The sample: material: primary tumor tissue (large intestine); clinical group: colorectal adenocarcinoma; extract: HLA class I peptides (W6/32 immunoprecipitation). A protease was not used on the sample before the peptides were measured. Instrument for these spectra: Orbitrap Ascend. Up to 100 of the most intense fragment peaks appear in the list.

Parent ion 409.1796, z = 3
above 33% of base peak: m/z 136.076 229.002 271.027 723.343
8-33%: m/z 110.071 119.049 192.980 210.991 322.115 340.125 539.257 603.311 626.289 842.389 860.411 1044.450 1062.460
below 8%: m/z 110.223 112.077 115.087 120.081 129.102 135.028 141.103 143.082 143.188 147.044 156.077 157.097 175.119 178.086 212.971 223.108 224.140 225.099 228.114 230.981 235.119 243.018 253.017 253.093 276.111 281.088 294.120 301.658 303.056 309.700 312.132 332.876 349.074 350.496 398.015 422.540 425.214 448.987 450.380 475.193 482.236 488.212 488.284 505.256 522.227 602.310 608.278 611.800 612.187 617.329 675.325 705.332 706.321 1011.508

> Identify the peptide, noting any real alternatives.
YSDHPSGGSYR
P(correct): 99%

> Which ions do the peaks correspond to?
y1 = 175.119 | y3 = 425.214 | y4 = 482.236 | y5 = 539.257 | y6 = 626.289 | y7 = 723.343 | y9²⁺ = 488.212 | y10 = 1062.460 | y5-NH3 = 522.227 | y6-H2O = 608.278 | y7-H2O = 705.332 | y7-NH3 = 706.321 | y8-H2O = 842.389 | y10-H2O = 1044.450 | a2 = 223.108 | DH-CO internal = 225.099 | HP internal = 235.119 | DH internal = 253.093 | SDH-H2O internal = 322.115 | SDH internal = 340.125 | H immonium = 110.071 | Y immonium = 136.076

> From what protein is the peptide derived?
RNA-binding motif protein, X chromosome (RBMX, P38159), residues 272 to 282 (not unique: other genes encoding it, 1).

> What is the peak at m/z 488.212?
m/z 488.212 represents y9²⁺, namely the last 9 residues (DHPSGGSYR), charge 2+.

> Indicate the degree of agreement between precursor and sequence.
The calculated value is m/z 409.1793, and the resulting error is +0.8 ppm.